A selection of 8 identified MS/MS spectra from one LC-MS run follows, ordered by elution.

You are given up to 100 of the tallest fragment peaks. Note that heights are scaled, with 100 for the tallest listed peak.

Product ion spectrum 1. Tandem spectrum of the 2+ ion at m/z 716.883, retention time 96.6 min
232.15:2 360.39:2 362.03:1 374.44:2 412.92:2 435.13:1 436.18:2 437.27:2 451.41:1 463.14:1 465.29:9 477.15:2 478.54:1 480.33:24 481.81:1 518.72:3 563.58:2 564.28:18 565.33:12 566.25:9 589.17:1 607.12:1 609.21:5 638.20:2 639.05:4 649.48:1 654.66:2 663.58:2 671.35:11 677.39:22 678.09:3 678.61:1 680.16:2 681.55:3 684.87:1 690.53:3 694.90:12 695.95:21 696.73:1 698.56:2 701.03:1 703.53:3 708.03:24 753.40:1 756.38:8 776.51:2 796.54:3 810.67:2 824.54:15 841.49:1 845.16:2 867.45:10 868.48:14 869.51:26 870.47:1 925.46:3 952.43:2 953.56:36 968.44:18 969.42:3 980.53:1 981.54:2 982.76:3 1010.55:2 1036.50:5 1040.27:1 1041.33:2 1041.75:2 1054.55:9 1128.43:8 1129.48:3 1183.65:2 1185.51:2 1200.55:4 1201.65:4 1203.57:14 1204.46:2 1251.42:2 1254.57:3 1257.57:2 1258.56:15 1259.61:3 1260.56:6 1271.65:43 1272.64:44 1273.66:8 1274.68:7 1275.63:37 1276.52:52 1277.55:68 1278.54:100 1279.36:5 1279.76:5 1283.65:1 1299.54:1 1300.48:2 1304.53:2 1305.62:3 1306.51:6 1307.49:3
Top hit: [+304.2071]-C[+57.0215]VLFETFGR
Probability: 0.99
Next best: none
Peaks accounted for: 480.33 = y4 | 609.21 = y5 | 756.38 = y6 | 869.51 = y7 | 968.44 = y8 | 465.29 = b1 | 564.28 = b2 | 677.39 = b3 | 824.54 = b4 | 953.56 = b5 | 1054.55 = b6 | 1201.65 = b7 | 1258.56 = b8 | 1036.50 = b6-H2O | 796.54 = a4 | 925.46 = a5 | 708.03 = precursor-H2O^2 | 870.47 = y7 M+1 | 969.42 = y8 M+1 | 1259.61 = b8 M+1

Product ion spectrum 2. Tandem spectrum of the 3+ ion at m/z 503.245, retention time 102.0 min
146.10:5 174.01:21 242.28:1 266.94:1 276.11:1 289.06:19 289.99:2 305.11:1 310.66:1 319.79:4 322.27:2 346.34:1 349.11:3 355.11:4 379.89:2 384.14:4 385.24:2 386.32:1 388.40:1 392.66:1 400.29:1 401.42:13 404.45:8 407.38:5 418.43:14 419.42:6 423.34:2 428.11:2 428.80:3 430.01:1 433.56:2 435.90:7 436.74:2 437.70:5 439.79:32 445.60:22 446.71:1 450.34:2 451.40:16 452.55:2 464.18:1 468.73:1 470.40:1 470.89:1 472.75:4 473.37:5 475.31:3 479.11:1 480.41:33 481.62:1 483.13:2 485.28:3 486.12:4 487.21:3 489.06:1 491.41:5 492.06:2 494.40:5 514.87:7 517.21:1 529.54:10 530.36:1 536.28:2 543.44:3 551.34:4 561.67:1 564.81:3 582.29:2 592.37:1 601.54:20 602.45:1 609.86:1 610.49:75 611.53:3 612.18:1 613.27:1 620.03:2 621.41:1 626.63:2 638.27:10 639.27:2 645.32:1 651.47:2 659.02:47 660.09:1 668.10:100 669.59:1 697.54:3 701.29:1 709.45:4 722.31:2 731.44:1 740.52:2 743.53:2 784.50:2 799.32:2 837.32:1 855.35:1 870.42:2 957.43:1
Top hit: [+42.0106]-MDPVSQVASAGTFR
Probability: 0.99
Next best: none
Peaks accounted for: 322.27 = y2 | 423.34 = y3 | 480.41 = y4 | 551.34 = y5 | 638.27 = y6 | 709.45 = y7 | 355.11 = y7^2 | 404.45 = y8^2 | 610.49 = y12^2 | 668.10 = y13^2 | 174.01 = b1 | 289.06 = b2 | 485.28 = b4 | 799.32 = b7 | 435.90 = b8^2 | 514.87 = b10^2 | 543.44 = b11^2 | 601.54 = y12-H2O^2 | 146.10 = a1 | 639.27 = y6 M+1

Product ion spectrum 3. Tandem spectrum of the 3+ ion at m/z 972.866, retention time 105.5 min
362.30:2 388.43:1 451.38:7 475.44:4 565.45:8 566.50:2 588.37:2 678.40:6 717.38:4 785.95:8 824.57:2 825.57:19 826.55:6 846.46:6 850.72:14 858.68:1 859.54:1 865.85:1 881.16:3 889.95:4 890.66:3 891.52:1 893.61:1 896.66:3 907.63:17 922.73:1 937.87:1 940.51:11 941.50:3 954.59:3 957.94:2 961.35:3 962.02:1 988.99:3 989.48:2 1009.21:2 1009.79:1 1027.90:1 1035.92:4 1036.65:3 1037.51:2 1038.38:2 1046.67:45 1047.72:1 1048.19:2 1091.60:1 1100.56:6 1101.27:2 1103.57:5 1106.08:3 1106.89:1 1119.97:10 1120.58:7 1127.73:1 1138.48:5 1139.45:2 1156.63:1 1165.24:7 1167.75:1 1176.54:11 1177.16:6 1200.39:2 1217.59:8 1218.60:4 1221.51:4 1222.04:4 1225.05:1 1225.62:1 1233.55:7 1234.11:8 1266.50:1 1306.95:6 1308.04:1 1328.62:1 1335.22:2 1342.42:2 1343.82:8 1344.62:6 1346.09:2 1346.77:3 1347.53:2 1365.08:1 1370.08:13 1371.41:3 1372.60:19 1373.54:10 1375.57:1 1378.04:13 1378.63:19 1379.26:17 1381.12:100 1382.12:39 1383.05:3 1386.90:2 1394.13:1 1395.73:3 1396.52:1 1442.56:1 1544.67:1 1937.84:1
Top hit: [+304.2071]-GILEEYEK[+304.2071]ENYDFLNK[+304.2071]
Probability: 0.99
Next best: none
Peaks accounted for: 451.38 = y1 | 565.45 = y2 | 678.40 = y3 | 825.57 = y4 | 940.51 = y5 | 1103.57 = y6 | 1217.59 = y7 | 1346.77 = y8 | 889.95 = y9^2 | 954.59 = y10^2 | 1100.56 = y12^2 | 1165.24 = y13^2 | 475.44 = b2 | 717.38 = b4 | 846.46 = b5 | 785.95 = b8^2 | 850.72 = b9^2 | 907.63 = b10^2 | 988.99 = b11^2 | 1046.67 = b12^2 | 1119.97 = b13^2 | 1176.54 = b14^2 | 1233.55 = b15^2 | 881.16 = y9-H2O^2 | 566.50 = y2 M+1 | 826.55 = y4 M+1 | 941.50 = y5 M+1 | 1218.60 = y7 M+1

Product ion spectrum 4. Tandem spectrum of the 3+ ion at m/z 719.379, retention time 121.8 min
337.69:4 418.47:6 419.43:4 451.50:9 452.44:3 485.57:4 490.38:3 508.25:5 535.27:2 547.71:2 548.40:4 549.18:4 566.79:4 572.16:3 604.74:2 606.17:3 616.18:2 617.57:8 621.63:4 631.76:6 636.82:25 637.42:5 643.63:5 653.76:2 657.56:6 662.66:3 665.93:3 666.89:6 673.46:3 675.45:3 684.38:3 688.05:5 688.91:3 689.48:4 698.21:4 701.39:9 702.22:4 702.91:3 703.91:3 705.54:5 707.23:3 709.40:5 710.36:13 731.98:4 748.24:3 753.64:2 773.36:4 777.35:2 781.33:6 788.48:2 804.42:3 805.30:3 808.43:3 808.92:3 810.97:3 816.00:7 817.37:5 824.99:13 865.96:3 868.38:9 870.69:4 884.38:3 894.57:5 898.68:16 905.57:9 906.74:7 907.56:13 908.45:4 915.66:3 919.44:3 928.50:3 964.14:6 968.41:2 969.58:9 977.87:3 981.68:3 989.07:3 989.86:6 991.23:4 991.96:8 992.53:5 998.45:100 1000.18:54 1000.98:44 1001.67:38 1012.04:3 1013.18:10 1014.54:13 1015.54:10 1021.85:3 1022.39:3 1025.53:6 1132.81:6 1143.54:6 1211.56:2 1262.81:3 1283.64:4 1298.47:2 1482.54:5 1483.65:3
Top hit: [+304.2071]-VNRPSSWMLSWFWR
Probability: 0.90
Next best: none
Peaks accounted for: 508.25 = y3 | 781.33 = y5 | 894.57 = y6 | 1025.53 = y7 | 1211.56 = y8 | 1298.47 = y9 | 1262.81 = b8 | 824.99 = b11^2 | 898.68 = b12^2 | 868.38 = y13-NH3^2 or y13-H2O^2

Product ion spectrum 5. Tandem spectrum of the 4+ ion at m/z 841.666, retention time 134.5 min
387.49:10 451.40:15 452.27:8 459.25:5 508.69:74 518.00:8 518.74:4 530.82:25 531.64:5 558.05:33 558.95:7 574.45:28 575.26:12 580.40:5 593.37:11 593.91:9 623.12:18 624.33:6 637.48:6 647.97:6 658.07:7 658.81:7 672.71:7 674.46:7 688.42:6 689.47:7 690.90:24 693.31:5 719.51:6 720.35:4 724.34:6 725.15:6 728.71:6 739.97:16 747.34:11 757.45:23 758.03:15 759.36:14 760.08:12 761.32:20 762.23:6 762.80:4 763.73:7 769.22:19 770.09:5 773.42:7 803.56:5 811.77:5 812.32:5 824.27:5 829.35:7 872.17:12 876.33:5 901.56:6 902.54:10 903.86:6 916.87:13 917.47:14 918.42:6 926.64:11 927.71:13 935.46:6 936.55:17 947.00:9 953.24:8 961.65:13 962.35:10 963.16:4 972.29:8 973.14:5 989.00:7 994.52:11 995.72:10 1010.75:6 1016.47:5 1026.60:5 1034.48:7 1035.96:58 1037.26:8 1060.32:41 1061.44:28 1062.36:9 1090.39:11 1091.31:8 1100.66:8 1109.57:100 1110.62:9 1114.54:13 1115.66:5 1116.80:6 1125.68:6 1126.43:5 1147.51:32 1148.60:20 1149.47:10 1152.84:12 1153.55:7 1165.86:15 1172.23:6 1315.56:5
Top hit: [+304.2071]-QQLVELVAEQADLEQAFSPSDPDC[+57.0215]VDR
Probability: 0.99
Next best: none
Peaks accounted for: 761.32 = y6 | 876.33 = y7 | 1060.32 = y9 | 530.82 = y9^2 | 1147.51 = y10 | 574.45 = y10^2 | 747.34 = y13^2 | 811.77 = y14^2 | 961.65 = y17^2 | 1090.39 = y19^2 | 1125.68 = y20^2 | 674.46 = b3 | 773.42 = b4 | 902.54 = b5 | 1114.54 = b7 | 558.05 = b7^2 | 1035.96 = b16^2 | 1109.57 = b17^2 | 1152.84 = b18^2 | 762.23 = y6 M+1 | 1061.44 = y9 M+1 | 1115.66 = b7 M+1 | 1148.60 = y10 M+1

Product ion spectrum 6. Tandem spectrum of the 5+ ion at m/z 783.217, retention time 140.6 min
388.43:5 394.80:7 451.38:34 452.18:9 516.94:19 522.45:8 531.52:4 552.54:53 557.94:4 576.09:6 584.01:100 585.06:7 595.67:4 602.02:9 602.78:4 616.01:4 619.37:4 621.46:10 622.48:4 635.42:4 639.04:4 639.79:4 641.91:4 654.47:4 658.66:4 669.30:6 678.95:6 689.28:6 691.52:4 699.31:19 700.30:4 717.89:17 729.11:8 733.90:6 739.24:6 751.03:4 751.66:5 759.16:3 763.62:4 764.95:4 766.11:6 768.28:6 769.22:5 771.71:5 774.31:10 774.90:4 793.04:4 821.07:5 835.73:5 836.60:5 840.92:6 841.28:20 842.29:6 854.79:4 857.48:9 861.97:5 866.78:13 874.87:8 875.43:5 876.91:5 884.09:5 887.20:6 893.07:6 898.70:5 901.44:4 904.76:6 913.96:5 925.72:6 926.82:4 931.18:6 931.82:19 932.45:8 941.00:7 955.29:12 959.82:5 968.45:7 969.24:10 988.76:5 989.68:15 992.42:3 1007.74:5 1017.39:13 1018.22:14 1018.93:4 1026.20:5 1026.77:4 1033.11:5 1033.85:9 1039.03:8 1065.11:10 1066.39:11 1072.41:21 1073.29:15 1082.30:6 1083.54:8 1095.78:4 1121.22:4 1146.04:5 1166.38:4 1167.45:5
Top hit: [+304.2071]-DVVAVIMAVNK[+304.2071]LDGPC[+57.0215]FTSEDEDVFTK[+304.2071]
Probability: 0.90
Next best: none
Peaks accounted for: 451.38 = y1 | 552.54 = y2 | 699.31 = y3 | 516.94 = b7^2 | 602.02 = b9^2 | 1066.39 = b15^2 | 700.30 = y3 M+1

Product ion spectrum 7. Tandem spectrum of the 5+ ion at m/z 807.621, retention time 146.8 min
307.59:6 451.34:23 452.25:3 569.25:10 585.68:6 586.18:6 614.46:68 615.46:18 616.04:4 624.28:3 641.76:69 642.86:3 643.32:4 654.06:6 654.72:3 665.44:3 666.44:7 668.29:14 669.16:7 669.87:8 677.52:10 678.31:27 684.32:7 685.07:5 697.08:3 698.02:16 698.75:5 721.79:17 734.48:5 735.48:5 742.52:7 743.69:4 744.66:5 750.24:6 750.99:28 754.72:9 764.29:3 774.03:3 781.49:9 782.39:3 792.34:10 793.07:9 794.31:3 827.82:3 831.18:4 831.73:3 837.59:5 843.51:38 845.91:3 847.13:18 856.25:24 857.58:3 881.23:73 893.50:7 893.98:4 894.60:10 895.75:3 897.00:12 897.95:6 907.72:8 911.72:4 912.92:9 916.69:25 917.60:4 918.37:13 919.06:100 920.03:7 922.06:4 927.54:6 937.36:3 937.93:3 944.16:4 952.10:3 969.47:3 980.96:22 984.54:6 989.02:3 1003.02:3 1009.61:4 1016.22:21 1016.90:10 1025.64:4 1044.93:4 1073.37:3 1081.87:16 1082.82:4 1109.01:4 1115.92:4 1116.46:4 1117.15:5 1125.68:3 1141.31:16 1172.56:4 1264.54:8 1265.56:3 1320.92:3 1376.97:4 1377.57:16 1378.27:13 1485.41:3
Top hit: [+304.2071]-GFDPSSPVLHELTFQAMSYDLLPIENDVYK[+304.2071]
Probability: 0.99
Next best: none
Peaks accounted for: 451.34 = y1 | 614.46 = y2 | 641.76 = y8^2 | 698.02 = y9^2 | 754.72 = y10^2 | 624.28 = b3 | 792.34 = b12^2 | 916.69 = b14^2 | 980.96 = b15^2 | 1016.22 = b16^2 | 1081.87 = b17^2 | 1320.92 = b21^2 | 1377.57 = b22^2 | 452.25 = y1 M+1 | 615.46 = y2 M+1

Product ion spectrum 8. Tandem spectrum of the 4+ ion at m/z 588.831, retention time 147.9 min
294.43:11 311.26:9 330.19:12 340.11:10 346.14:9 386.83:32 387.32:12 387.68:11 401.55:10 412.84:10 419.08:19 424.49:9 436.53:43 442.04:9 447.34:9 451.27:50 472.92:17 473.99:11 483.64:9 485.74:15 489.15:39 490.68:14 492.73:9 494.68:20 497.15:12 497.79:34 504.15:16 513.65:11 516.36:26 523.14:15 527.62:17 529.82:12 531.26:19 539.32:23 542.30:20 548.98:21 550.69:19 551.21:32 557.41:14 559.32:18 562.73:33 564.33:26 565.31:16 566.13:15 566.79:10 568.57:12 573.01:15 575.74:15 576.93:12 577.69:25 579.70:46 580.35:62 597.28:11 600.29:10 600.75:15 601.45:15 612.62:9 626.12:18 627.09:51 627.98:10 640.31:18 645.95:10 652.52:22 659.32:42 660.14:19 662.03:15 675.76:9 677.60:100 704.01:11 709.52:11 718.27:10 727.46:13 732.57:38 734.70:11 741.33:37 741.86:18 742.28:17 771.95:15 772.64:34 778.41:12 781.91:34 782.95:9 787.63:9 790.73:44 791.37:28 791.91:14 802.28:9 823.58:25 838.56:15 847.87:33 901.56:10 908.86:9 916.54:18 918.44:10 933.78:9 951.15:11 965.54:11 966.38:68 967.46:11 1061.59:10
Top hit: [+304.2071]-ALVALVQTVVEHTNPWDR
Probability: 0.98
Next best: none
Peaks accounted for: 627.09 = y10^2 | 677.60 = y11^2 | 741.33 = y12^2 | 790.73 = y13^2 | 847.87 = y14^2 | 489.15 = b2 | 659.32 = b4 | 772.64 = b5 | 600.29 = b9^2 | 660.14 = b4 M+1

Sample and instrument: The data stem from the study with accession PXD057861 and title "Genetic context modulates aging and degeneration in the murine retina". Origin (species): Mus musculus. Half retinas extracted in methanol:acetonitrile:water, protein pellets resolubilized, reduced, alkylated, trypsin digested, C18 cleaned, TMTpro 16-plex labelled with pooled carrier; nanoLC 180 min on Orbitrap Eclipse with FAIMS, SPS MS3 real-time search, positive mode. The sample: material: retina; mixed conditions: nine mouse strains at 4, 12 and 18 months, both sexes, plus pooled carrier channel. The digesting enzyme was trypsin. MS2 spectra: CID, acquired on Orbitrap Eclipse. Low-resolution MS/MS; allow 0.5 m/z on fragment masses.